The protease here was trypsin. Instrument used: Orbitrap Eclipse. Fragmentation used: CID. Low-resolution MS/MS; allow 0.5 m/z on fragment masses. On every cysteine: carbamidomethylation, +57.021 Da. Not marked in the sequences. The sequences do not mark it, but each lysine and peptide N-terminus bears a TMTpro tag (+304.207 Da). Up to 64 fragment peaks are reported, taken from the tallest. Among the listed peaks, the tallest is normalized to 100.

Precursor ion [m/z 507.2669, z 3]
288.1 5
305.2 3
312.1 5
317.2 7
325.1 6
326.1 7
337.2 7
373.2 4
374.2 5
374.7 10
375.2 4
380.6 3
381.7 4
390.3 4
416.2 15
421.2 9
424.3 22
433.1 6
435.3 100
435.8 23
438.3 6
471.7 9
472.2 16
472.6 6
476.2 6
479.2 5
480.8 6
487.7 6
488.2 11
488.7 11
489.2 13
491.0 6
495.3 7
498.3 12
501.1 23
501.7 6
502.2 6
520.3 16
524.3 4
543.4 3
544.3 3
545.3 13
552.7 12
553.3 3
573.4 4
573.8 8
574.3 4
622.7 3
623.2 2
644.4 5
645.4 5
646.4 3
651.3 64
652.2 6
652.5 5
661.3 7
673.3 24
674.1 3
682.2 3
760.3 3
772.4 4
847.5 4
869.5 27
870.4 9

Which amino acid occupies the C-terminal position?
R, arginine.

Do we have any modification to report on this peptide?
None.

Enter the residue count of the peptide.
11 residues in total.

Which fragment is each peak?
337.2 -> y6^2, 374.7 -> b4^2, 416.2 -> y4, 424.3 -> b5^2, 435.3 -> y8^2, 488.2 -> b6^2, 520.3 -> b2, 545.3 -> y5, 552.7 -> b7^2, 651.3 -> b3, 652.2 -> b3+i, 673.3 -> y6, 772.4 -> y7, 847.5 -> b5, 869.5 -> y8, 870.4 -> y8+i

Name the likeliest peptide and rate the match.
  QSMPVQEPGSR [confident, 99%]

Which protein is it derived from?
phospholipase C (KY5_5660, A0A291QGJ5), residues 509 to 519.

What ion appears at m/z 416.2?
m/z 416.2: y4, the last 4 residues (PGSR), charge 1+.

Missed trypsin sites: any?
Zero missed sites.

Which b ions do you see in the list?
b2, b3, b4, b5, b6 and b7.